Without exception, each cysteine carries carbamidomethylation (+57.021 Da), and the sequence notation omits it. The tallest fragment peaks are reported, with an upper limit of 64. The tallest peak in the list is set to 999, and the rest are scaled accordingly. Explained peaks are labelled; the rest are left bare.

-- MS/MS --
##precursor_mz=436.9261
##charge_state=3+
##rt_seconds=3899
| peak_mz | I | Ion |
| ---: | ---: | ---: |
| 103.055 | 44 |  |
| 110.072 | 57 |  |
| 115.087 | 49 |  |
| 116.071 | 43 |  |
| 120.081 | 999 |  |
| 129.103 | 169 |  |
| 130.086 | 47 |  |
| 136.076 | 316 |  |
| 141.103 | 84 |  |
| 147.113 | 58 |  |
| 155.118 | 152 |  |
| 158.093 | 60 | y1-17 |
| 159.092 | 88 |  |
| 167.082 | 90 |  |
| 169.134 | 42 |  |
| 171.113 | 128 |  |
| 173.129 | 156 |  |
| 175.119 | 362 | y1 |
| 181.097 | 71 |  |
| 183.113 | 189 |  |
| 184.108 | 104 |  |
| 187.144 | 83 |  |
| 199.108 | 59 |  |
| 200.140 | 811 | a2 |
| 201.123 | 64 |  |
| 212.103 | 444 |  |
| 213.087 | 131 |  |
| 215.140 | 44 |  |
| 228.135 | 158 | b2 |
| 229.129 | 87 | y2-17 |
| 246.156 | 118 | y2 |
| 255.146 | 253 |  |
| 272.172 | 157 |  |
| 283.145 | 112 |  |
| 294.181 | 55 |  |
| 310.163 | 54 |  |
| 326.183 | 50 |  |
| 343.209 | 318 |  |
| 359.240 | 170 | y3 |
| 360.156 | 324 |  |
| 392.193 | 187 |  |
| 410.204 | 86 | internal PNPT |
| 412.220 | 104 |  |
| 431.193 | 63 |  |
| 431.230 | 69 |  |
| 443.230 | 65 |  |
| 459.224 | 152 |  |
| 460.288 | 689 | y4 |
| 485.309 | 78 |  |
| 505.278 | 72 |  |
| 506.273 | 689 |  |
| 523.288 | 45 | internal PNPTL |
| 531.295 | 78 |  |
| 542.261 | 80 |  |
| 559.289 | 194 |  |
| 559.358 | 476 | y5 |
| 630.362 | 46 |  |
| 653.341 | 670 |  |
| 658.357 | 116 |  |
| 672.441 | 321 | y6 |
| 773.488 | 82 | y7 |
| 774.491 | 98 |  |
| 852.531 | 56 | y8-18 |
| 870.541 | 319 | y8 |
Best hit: NLPNPTLVTIAR (confidence 0.99)
Modified residues: none; Theoretical neutral mass: 1307.7561 Da; Backbone bonds with an ion: 9 of 11; Protein match: UPF0489 protein C5orf22 (C5orf22, Q49AR2); Position in protein: 389-400; Taxon: Homo sapiens; Precursor neutral mass: 1307.756 Da; Order not fixed by the main ion series: N1-L2, P3-N4

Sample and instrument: Derived from Homo sapiens. Conditions of this sample: material: bladder tissue; method: LC-MS/MS, Q Exactive HF. The sample was digested using trypsin. Precursors were fragmented using HCD.